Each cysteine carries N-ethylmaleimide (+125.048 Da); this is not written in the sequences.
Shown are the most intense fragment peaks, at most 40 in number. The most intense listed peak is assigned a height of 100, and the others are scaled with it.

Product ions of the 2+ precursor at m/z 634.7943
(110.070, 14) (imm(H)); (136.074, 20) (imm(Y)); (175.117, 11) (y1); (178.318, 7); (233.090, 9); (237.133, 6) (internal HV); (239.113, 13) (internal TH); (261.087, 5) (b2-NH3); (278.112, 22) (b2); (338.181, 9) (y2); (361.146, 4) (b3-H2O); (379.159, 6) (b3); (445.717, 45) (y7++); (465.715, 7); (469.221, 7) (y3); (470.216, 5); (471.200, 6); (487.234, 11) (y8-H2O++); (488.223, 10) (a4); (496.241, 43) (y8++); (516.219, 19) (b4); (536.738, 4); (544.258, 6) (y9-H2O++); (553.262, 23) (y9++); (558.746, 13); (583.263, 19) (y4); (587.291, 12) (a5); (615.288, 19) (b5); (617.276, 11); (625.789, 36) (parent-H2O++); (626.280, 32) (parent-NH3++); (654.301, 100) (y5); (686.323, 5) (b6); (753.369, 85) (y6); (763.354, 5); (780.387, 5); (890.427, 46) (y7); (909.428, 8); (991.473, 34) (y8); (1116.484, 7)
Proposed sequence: YNTHVANMYR - confident
Molecular formula: C55H81N17O16S
Monoisotopic mass: 1267.5768 Da
Precursor mass error: -2.2 ppm
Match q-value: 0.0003
Residues whose order the peaks leave open: none

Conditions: The study's record names Yarrowia lipolytica and Rhodotorula toruloides. Experimental condition: strain: IFO0880; material: cells; method: label-free data-dependent acquisition, Orbitrap Fusion Lumos. Digestion protease: trypsin. The fragments were produced by HCD.